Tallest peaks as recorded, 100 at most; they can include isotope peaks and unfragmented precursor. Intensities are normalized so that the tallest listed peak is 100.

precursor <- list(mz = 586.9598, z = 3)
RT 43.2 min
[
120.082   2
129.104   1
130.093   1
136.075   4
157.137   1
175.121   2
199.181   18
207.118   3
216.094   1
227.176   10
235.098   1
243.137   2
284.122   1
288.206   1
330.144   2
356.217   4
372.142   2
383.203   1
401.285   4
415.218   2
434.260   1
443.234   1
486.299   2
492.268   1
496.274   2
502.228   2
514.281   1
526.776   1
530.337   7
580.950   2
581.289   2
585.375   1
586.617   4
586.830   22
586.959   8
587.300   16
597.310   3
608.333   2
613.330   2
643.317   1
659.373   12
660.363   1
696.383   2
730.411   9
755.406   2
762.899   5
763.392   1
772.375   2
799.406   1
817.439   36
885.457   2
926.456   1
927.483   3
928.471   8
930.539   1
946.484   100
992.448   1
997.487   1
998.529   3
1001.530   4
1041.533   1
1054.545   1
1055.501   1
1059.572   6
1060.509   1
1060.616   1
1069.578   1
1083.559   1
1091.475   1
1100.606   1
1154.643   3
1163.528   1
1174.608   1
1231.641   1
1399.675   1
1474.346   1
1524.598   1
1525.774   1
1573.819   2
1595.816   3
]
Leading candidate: YASAEHVAYAVYSLSK, probability 90%
Elemental formula: C81H119N19O25
Calculated monoisotopic mass: 1757.8625 Da
Precursor error: -2.8 ppm
Explained intensity: 17%
Residues whose order the peaks leave open: S3-H6, A8-Y9, S13-K16
Fragment matches:
434.260,y4
597.310,y5
696.383,y6
1001.530,y9
1100.606,y10
762.899,y14++
1595.816,y15
330.144,b6++
992.448,b9
129.104,y1-H2O
492.268,y9-H2O++
1083.559,y10-NH3
207.118,a2
580.950,parent-H2O+++
581.289,parent-NH3+++
586.959,parent+++
136.075,imm. Y
587.300,parent+++ M+1
763.392,y14++ M+1

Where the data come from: Proteins were proteolysed with trypsin.